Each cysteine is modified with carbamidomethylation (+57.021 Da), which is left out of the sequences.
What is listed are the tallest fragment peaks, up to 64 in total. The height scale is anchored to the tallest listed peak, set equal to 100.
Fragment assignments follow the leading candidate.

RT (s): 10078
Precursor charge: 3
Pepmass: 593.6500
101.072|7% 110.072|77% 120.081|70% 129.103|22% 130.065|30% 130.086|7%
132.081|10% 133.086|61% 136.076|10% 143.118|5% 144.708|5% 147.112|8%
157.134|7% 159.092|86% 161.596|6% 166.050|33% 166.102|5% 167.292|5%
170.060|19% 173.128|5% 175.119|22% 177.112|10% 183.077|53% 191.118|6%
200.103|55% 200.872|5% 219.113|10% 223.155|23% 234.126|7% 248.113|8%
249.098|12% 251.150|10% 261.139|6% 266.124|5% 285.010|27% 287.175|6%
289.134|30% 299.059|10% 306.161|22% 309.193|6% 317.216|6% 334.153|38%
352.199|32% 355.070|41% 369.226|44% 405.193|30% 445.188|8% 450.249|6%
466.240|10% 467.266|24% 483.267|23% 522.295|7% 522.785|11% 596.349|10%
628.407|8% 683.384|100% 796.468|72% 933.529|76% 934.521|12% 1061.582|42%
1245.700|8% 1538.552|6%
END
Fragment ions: {"y1 +R": 175.119, "y3 +PP": 369.226, "y4 +N": 483.267, "y5 +L": 596.349, "y6 +S": 683.384, "y7 +I": 796.468, "y8 +H": 933.529, "y8++": 467.266, "y9 +Q": 1061.582, "y11 +AI": 1245.700, "b2 +AQ": 200.103, "y3-NH3": 352.199, "y4-NH3": 466.240, "y9-H2O++": 522.295, "y9-NH3++": 522.785, "b2-NH3": 183.077, "internal-FA-CO": 191.118, "internal-FA": 219.113, "internal-HI-CO": 223.155, "internal-HI": 251.150, "internal-QH": 266.124, "internal-WF-CO": 306.161, "internal-WF": 334.153, "internal-WFA": 405.193, "internal-AIQH": 450.249, "Q immonium": 101.072, "H immonium": 110.072, "F immonium": 120.081, "W immonium": 159.092}
Possible peptides: {"AQWFAIQHISLNPPR isolated at M+1": "65%", "AQWFAIQ[Deamidated]HISLNPPR": "20%"}

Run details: The sample derives from Homo sapiens. Experimental condition: material: peripheral blood mononuclear cells; treatment: untreated control; extract: cytoplasmic proteins; method: LC-MS/MS, Q Exactive. Digestion protease: trypsin. The peptide ions were fragmented by HCD.